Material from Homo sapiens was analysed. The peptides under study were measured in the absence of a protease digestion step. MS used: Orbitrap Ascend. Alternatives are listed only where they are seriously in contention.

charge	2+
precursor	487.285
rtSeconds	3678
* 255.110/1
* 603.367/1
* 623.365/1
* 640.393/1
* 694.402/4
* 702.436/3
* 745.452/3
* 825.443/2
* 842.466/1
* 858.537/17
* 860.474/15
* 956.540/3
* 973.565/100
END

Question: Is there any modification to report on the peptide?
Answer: Modifications to report: none.

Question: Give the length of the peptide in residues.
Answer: 8 amino acid residues.

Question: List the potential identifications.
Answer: DRVLRAML
Match probability: 99%
Could also be: n/a

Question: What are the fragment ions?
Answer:
b2-NH3: 255.110
y5: 603.367
b5-NH3: 623.365
b5: 640.393
b6-NH3: 694.402
y6: 702.436
b7-NH3: 825.443
b7: 842.466
y7: 858.537
prec: 973.565

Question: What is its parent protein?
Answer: G1/S-specific cyclin-D1 (CCND1, P24385), residues 25 to 32.

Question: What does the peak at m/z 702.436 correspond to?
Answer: m/z 702.436 is identified as y6, representing the last 6 residues (VLRAML), charge 1+.

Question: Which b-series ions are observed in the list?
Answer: b5 and b7.

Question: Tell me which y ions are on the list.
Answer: y5, y6 and y7.